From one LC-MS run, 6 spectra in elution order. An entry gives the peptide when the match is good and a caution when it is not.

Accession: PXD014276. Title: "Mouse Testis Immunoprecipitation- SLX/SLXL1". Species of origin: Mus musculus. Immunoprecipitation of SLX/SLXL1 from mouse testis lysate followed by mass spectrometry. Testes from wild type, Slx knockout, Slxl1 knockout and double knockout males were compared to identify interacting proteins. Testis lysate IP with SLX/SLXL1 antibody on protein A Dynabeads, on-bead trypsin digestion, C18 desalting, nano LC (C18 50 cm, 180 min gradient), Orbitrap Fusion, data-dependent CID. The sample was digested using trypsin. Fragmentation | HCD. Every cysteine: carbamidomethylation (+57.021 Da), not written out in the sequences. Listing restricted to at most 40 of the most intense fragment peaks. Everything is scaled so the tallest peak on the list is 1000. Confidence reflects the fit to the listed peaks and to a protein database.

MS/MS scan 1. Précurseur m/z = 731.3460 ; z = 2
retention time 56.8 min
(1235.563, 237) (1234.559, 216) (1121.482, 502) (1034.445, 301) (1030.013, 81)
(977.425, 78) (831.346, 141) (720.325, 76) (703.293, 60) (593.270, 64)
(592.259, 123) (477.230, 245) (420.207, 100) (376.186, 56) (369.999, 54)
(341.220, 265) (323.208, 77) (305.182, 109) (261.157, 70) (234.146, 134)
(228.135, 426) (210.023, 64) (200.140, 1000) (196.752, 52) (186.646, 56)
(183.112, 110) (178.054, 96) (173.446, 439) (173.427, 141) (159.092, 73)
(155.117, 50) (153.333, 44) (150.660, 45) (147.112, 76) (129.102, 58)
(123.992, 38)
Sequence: NLLSGEQQDGN[+0.9840]ASK (98%)
Elemental formula: C58H96N18O26; Order not fixed by the main ion series: N1-L2, E6-Q7
Identified fragments:
(1235.563, 237) [y12 M+1] (1234.559, 216) [y12] (1121.482, 502) [y11] (1034.445, 301) [y10] (1030.013, 81) [unknown]
(977.425, 78) [y9] (831.346, 141) [y8-NH3] (720.325, 76) [y7] (703.293, 60) [y7-NH3] (593.270, 64) [unknown]
(592.259, 123) [y6] (477.230, 245) [y5] (420.207, 100) [y4] (376.186, 56) [unknown] (369.999, 54) [unknown]
(341.220, 265) [b3] (323.208, 77) [b3-H2O] (305.182, 109) [y3] (261.157, 70) [unknown] (234.146, 134) [y2]
(228.135, 426) [b2] (210.023, 64) [unknown] (200.140, 1000) [a2] (196.752, 52) [unknown] (186.646, 56) [unknown]
(183.112, 110) [unknown] (178.054, 96) [unknown] (173.446, 439) [unknown] (173.427, 141) [unknown] (159.092, 73) [unknown]
(155.117, 50) [unknown] (153.333, 44) [unknown] (150.660, 45) [unknown] (147.112, 76) [y1] (129.102, 58) [y1-H2O]
(123.992, 38) [unknown]

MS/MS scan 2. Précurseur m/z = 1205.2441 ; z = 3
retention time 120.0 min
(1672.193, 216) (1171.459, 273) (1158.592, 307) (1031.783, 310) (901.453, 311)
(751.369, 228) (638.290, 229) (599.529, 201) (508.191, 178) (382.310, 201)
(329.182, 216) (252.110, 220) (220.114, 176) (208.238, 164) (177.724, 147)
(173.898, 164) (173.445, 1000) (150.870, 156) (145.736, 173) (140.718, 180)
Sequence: NHLSGEICEMQTEELAGNSQILKEPETVGAQSI selected as M+1 (55%)
Identified fragments:
(1672.193, 216) [unknown] (1171.459, 273) [b10] (1158.592, 307) [y11] (1031.783, 310) [unknown] (901.453, 311) [y9]
(751.369, 228) [b7] (638.290, 229) [b6] (599.529, 201) [unknown] (508.191, 178) [unknown] (382.310, 201) [unknown]
(329.182, 216) [y3-H2O] (252.110, 220) [b2] (220.114, 176) [unknown] (208.238, 164) [unknown] (177.724, 147) [unknown]
(173.898, 164) [unknown] (173.445, 1000) [unknown] (150.870, 156) [unknown] (145.736, 173) [unknown] (140.718, 180) [unknown]

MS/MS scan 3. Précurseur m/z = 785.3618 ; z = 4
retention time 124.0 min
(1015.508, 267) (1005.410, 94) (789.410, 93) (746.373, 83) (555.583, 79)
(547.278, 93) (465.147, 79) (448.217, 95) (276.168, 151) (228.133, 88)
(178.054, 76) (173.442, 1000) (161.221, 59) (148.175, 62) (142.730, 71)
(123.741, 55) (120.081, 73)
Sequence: LDLMEEQNPVTHDDENEIPEEIVGDTR selected as M+1 (60%)
Identified fragments:
(1015.508, 267) [y9] (1005.410, 94) [b17^2] (789.410, 93) [y7] (746.373, 83) [unknown] (555.583, 79) [unknown]
(547.278, 93) [y5] (465.147, 79) [unknown] (448.217, 95) [y4] (276.168, 151) [y2] (228.133, 88) [unknown]
(178.054, 76) [unknown] (173.442, 1000) [unknown] (161.221, 59) [unknown] (148.175, 62) [unknown] (142.730, 71) [unknown]
(123.741, 55) [unknown] (120.081, 73) [unknown]

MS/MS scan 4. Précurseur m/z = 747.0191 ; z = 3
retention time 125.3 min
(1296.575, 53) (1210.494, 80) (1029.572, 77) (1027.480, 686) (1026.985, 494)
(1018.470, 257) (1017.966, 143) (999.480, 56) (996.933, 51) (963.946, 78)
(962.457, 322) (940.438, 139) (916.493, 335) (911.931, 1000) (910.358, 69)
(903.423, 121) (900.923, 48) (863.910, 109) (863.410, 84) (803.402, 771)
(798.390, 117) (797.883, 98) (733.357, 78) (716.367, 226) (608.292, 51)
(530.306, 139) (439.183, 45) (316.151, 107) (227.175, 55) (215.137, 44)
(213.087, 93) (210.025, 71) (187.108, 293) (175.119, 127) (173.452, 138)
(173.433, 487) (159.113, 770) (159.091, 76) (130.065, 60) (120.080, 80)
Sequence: SVETPMENWNLLSGEQQVR + a sodium ion in place of a proton (+21.982 Da) (site open) (90%)
Identified fragments:
(1296.575, 53) [unknown] (1210.494, 80) [b10] (1029.572, 77) [y9] (1027.480, 686) [y17^2 M+1] (1026.985, 494) [y17^2]
(1018.470, 257) [y17-NH3^2] (1017.966, 143) [y17-H2O^2] (999.480, 56) [unknown] (996.933, 51) [unknown] (963.946, 78) [unknown]
(962.457, 322) [y16^2] (940.438, 139) [unknown] (916.493, 335) [y8] (911.931, 1000) [y15^2] (910.358, 69) [b8]
(903.423, 121) [y15-NH3^2] (900.923, 48) [unknown] (863.910, 109) [y14^2 M+1] (863.410, 84) [y14^2] (803.402, 771) [y7]
(798.390, 117) [y13^2 M+1] (797.883, 98) [y13^2] (733.357, 78) [unknown] (716.367, 226) [y6] (608.292, 51) [unknown]
(530.306, 139) [y4] (439.183, 45) [unknown] (316.151, 107) [b3] (227.175, 55) [int. LL] (215.137, 44) [unknown]
(213.087, 93) [unknown] (210.025, 71) [unknown] (187.108, 293) [b2] (175.119, 127) [y1] (173.452, 138) [unknown]
(173.433, 487) [unknown] (159.113, 770) [a2] (159.091, 76) [imm W] (130.065, 60) [unknown] (120.080, 80) [unknown]

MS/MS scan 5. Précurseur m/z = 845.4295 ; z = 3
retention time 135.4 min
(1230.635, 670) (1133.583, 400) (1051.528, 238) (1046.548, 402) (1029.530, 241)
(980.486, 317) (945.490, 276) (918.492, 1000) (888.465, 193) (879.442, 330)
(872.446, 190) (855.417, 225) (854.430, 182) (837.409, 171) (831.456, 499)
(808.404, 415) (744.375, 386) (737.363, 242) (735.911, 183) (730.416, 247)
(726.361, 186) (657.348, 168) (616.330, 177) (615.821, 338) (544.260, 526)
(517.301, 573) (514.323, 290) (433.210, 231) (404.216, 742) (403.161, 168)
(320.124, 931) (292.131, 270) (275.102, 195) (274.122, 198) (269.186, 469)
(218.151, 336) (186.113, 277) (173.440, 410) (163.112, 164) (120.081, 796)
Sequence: no reliable match

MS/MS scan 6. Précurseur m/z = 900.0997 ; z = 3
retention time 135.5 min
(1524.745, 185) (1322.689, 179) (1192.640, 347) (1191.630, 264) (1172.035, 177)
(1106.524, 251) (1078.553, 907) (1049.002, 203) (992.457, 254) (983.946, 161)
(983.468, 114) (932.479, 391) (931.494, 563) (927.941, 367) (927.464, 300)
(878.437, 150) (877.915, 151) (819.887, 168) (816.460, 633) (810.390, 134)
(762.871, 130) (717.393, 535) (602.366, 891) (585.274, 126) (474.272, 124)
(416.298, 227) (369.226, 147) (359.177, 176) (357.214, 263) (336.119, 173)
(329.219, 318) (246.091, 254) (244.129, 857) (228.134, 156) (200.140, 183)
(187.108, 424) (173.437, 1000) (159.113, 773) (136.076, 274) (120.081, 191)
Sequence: SVGLMNLETN[+0.9840]NSDMLFDVDGELRK (55%) / SVGLMNLETNN[+0.9840]SDMLFDVDGELRK (45%)
Identified fragments, assuming the first:
(1524.745, 185) [y13] (1322.689, 179) [y11] (1192.640, 347) [y10 M+1] (1191.630, 264) [y10] (1172.035, 177) [unknown]
(1106.524, 251) [unknown] (1078.553, 907) [y9] (1049.002, 203) [y18^2] (992.457, 254) [y17^2] (983.946, 161) [y17-NH3^2]
(983.468, 114) [unknown] (932.479, 391) [unknown] (931.494, 563) [y8] (927.941, 367) [y16^2] (927.464, 300) [b9-H2O]
(878.437, 150) [unknown] (877.915, 151) [unknown] (819.887, 168) [y14^2] (816.460, 633) [y7] (810.390, 134) [unknown]
(762.871, 130) [y13^2] (717.393, 535) [y6] (602.366, 891) [y5] (585.274, 126) [b6-NH3] (474.272, 124) [unknown]
(416.298, 227) [y3] (369.226, 147) [unknown] (359.177, 176) [int. LMN] (357.214, 263) [b4] (336.119, 173) [unknown]
(329.219, 318) [a4] (246.091, 254) [int. MN] (244.129, 857) [b3] (228.134, 156) [int. NL] (200.140, 183) [y3-NH3^2]
(187.108, 424) [b2] (173.437, 1000) [unknown] (159.113, 773) [a2] (136.076, 274) [unknown] (120.081, 191) [imm F]